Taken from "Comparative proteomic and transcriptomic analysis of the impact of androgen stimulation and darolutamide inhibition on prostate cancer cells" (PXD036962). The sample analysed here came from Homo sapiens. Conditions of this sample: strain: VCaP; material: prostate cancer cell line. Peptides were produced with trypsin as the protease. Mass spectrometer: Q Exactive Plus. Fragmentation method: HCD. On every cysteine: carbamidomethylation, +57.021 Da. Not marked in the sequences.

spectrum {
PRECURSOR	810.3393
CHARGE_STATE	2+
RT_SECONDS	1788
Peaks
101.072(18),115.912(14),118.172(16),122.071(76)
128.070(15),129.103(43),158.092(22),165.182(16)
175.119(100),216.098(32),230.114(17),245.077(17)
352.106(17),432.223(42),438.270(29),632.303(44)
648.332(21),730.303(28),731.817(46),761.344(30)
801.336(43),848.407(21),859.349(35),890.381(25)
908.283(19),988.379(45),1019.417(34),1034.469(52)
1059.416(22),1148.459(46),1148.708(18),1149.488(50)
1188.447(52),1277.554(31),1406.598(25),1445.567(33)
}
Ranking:
* (fo)-ESAREEEEAEQER | 80%
* something unlisted | 20%
Observed mass: 1618.664 Da
Peak assignments:
175.119: y1
1188.447: b10
1148.459: y9
731.817: y12^2+
988.379: b8
632.303: y5
801.336: parent-H2O^2+
432.223: y3
859.349: b7
1019.417: y8
1445.567: b12
761.344: y6
730.303: b6
890.381: y7
1059.416: b9
158.092: y1-NH3
101.072: Imm-Q
245.077: b2